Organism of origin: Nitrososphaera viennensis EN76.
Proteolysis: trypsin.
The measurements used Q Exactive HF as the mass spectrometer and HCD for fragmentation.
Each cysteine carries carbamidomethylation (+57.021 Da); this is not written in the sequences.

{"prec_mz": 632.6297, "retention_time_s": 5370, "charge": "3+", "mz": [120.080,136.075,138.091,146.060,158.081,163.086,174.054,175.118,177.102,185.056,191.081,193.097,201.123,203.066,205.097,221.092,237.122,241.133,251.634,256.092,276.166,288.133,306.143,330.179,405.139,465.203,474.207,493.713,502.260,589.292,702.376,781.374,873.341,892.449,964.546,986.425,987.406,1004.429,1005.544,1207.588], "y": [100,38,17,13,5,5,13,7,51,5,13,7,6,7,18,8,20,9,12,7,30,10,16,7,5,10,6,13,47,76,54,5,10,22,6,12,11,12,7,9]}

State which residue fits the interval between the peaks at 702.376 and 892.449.
Observed difference: 190.073. Matching residue: tryptophan (W) with oxidation to kynurenine. Residue mass: 190.074.

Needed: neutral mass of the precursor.
1894.867 Da [(m/z − 1.00728) × 3].

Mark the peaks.
175.118: y1 +R; 276.166: y2 +T; 502.260: y4 +PE; 251.634: y4++; 589.292: y5 +S; 702.376: y6 +L; 892.449: y7 +W(+3.99); 1207.588: y10 +SDL; 205.097: b2 +GF; 306.143: b3 +T; 1004.429: b9; 288.133: b3-H2O; 873.341: b8-H2O; 986.425: b9-H2O; 177.102: a2; 185.056: int(SD-H2O); 193.097: int(YG-CO); 201.123: int(LS); 203.066: int(SD); 221.092: int(YG); 120.080: immonium F; 136.075: immonium Y

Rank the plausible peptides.
GFTYGYSDLW(+3.99)LSPETR (confidence 90%)

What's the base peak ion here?
m/z 120.080 represents immonium F, namely the immonium ion of phenylalanine.

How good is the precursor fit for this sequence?
Theoretical m/z = 632.6319, thus error = -3.4 ppm.

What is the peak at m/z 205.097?
m/z 205.097 = b2; the first 2 residues (GF), charge 1+.